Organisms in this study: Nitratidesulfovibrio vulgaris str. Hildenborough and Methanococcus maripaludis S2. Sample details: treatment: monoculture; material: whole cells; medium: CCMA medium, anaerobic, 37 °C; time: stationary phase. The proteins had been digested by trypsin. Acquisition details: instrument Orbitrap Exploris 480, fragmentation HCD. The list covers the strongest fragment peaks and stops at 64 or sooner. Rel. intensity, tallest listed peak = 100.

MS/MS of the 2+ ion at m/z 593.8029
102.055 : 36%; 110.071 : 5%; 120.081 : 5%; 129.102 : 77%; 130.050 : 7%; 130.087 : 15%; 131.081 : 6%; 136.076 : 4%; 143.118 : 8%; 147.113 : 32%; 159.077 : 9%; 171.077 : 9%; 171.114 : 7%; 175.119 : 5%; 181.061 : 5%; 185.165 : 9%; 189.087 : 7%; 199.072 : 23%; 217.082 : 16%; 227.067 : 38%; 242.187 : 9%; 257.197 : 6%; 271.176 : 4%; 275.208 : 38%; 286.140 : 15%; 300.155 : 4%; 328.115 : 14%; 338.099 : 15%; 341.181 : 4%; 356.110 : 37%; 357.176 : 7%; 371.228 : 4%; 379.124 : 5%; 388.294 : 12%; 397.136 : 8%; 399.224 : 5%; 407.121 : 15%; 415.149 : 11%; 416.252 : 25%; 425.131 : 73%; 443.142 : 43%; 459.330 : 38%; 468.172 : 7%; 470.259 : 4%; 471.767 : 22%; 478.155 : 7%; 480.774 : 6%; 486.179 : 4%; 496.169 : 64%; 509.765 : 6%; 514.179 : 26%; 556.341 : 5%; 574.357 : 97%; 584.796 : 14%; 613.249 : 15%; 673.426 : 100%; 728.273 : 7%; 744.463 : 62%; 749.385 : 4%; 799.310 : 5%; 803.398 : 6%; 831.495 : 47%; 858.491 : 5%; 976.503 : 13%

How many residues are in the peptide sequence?
A total of 11 residues.

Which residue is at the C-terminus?
K = lysine.

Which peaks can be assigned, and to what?
147.113: y1 +K
275.208: y2 +K
388.294: y3 +L
459.330: y4 +A
574.357: y5 +D
673.426: y6 +V
744.463: y7 +A
831.495: y8 +S
416.252: y8²⁺
480.774: y9²⁺ +E
227.067: b2 +(pyro)-QD
356.110: b3 +E
443.142: b4 +S
514.179: b5 +A
613.249: b6 +V
728.273: b7 +D
799.310: b8 +A
129.102: y1-H2O
130.087: y1-NH3
257.197: y2-H2O
556.341: y5-H2O
471.767: y9-H2O²⁺
338.099: b3-H2O
425.131: b4-H2O
496.169: b5-H2O
199.072: a2
328.115: a3
415.149: a4
584.796: prec-H2O²⁺
131.081: internal SA-CO
143.118: internal AV-CO
159.077: internal SA
171.114: internal AV
189.087: internal ES-CO
217.082: internal ES
242.187: internal LK
286.140: internal AVD
300.155: internal DAL
357.176: internal AVDA
399.224: internal VDAL
102.055: E immonium

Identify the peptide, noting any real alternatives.
1. (pyro)-QDESAVDALKK (near certain, 99%)

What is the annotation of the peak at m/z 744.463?
Peak m/z 744.463 -> y7: the last 7 residues (AVDALKK), charge 1+.

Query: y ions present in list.
y1, y2, y3, y4, y5, y6, y7, y8 and y9.

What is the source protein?
Conserved hypothetical archaeal protein with 2 CBS domains (MMP0407, Q6M064, Methanococcus maripaludis), residues 87 to 97.